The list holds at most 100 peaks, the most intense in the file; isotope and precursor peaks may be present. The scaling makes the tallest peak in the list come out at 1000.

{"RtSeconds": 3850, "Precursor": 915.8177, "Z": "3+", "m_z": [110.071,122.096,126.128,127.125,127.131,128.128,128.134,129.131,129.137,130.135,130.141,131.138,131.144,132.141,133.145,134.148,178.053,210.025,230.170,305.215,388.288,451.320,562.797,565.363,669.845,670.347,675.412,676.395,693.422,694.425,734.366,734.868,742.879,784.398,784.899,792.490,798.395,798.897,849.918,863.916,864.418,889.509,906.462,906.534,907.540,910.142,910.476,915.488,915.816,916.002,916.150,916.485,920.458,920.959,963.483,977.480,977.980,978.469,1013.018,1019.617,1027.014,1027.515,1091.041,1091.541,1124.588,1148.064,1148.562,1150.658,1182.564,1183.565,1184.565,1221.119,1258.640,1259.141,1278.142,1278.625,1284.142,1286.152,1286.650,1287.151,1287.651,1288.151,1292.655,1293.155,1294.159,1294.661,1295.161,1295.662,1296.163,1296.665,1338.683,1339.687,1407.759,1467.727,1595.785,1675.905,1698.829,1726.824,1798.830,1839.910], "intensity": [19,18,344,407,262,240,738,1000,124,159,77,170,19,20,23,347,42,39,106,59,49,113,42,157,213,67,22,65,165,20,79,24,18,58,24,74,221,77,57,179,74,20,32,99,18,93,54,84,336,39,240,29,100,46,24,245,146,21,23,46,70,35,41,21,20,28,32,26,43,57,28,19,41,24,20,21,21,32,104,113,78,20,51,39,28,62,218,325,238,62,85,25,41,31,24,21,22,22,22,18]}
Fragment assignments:
451.320	y1
565.363	y2
693.422	y3
792.490	y4
906.534	y5
1019.617	y6
1150.658	y7
1407.759	y9
1124.588	b7
562.797	b7++
1338.683	b9
669.845	b9++
1467.727	b10
734.366	b10++
1595.785	b11
798.395	b11++
1726.824	b12
863.916	b12++
1839.910	b13
920.458	b13++
977.480	b14++
1027.014	b15++
1091.041	b16++
1148.064	b17++
675.412	y3-H2O
676.395	y3-NH3
889.509	y5-NH3
1698.829	a12
910.142	precursor-NH3+++
915.816	precursor+++
305.215	whole tag
126.128	reporter
127.125	reporter
127.131	reporter
128.128	reporter
128.134	reporter
129.131	reporter
129.137	reporter
130.135	reporter
130.141	reporter
131.138	reporter
131.144	reporter
132.141	reporter
133.145	reporter
134.148	reporter
670.347	b9++ M+1
694.425	y3 M+1
734.868	b10++ M+1
798.897	b11++ M+1
864.418	b12++ M+1
907.540	y5 M+1
910.476	precursor-NH3+++ M+1
916.150	precursor+++ M+1
916.485	precursor+++ M+2
920.959	b13++ M+1
977.980	b14++ M+1
1027.515	b15++ M+1
1091.541	b16++ M+1
1148.562	b17++ M+1
1339.687	b9 M+1
Matches:
1. GRMSMK(tmtpro)EVDEQMLNVQNK(tmtpro), probability 99%
Mods: a TMTpro tag on K6 and a TMTpro tag on K18; Elemental formula: C102[13C]14H199N29[15N]4O36S3; Theoretical neutral mass: 2744.4269 Da; Mass error: +1.6 ppm; Backbone bonds with an ion: 10 of 17; Neutral mass: 2744.431 Da

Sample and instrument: The study covers Acyrthosiphon pisum and Mus musculus. Sample details: material: tissue membrane protein fraction (pooled TMT mix of six tissues); tmt channels: kidney, heart, brain, liver, brown adipose tissue, white adipose tissue (2 replicates each), tissue mixture; extract: SDC-ACE enriched de-palmitoylated peptides; method: TMTpro labelling, high pH RP fractionation, Orbitrap Exploris 480, HCD; fraction: high pH fraction 04. Digest: trypsin. Acquired with HCD fragmentation.